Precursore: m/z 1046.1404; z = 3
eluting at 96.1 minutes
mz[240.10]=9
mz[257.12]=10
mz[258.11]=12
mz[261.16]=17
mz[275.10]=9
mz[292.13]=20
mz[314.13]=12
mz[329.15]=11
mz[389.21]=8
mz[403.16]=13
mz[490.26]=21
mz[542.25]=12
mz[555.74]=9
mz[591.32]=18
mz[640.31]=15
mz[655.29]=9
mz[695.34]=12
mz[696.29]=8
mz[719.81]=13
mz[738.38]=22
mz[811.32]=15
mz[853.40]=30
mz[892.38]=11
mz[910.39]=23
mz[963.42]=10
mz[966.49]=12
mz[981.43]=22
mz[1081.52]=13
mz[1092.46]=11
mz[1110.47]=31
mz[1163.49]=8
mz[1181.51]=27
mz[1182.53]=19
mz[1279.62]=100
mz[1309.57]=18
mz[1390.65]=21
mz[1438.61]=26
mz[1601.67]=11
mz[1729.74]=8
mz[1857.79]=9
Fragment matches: y3 +GGK at 261.16, y4 +Q at 389.21, y5 +T at 490.26, y7 +FT at 738.38, y8 +D at 853.40, y9 +I at 966.49, y10 +D at 1081.52, y12 +PT at 1279.62, y12 2+ at 640.31, b7 at 696.29, b8 +D at 811.32, b9 +V at 910.39, b10 +A at 981.43, b11 +E at 1110.47, b11 2+ at 555.74, b12 +A at 1181.51, b13 +Q at 1309.57, b13 2+ at 655.29, b14 +E at 1438.61, b14 2+ at 719.81, b15 +Y at 1601.67, b16 +Q at 1729.74, b17 +Q at 1857.79, y13-NH3 at 1390.65, y13-H2O 2+ at 695.34, b9-H2O at 892.38, b10-H2O at 963.42, b11-H2O at 1092.46, b12-H2O at 1163.49, int. QE-H2O at 240.10, int. QQ at 257.12, int. QE at 258.11, int. YQ at 292.13, int. PTD at 314.13, int. EAQ at 329.15, int. PTDID at 542.25
Best match: EETGAHADVAEAQEYQQPTDIDFTTQGGK
Confidence: near certain
Runners-up: n/a
Chemical formula: C132H198N36O53
Mass error: +2.8 ppm
Intensity explained: 91%
Protein match: Small ribosomal subunit protein uS2 (rps-0, P46769)
Observed mass: 3135.399 Da
Order not fixed by the main ion series: E1-A7, P18-T19, F23-T24, G27-K29

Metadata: Organisms in this study: Caenorhabditis elegans and Homo sapiens. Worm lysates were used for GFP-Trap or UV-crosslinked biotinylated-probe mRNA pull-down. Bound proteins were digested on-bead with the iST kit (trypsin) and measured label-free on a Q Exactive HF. The sample was digested using trypsin. Peptides were fragmented with HCD and the spectra were recorded on Q Exactive HF.